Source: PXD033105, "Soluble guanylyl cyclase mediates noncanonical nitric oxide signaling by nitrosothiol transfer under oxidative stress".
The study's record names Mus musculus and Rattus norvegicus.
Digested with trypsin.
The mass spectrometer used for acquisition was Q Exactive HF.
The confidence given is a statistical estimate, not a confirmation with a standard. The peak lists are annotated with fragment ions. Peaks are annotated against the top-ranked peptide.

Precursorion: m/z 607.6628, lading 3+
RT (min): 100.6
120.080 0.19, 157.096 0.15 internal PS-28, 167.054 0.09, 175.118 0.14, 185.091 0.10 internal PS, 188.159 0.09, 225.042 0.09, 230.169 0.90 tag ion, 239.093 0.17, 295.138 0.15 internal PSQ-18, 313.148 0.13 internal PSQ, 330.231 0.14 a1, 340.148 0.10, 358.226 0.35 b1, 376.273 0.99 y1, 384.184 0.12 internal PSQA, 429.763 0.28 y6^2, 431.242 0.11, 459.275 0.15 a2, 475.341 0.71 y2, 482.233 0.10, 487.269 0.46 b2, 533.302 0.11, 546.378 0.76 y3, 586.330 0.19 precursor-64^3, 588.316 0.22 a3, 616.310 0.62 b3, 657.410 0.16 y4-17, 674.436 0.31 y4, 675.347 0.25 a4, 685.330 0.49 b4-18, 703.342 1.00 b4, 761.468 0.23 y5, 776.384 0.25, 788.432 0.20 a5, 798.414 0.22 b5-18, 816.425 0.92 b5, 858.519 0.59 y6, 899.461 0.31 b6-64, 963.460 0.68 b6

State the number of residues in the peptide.
Its length is 12 residues.

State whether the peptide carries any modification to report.
Yes, it bears a TMT 6/10/11-plex tag on the N-terminus, oxidation on M6 and a TMT 6/10/11-plex tag on K12.

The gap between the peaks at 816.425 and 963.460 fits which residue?
Subtraction gives 147.035, which matches the residue mass of methionine (M) with oxidation (147.035).

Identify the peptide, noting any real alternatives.
[+229.1629]-QEESLM[+15.9949]PSQAVK[+229.1629]
Estimated probability: 99%

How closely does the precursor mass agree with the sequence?
m/z calculated: 607.6658. Resulting error: -4.9 ppm.

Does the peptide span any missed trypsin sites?
There are none.

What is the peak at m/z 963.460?
m/z 963.460 is due to b6, that is, the first 6 residues (QEESLM), charge 1+.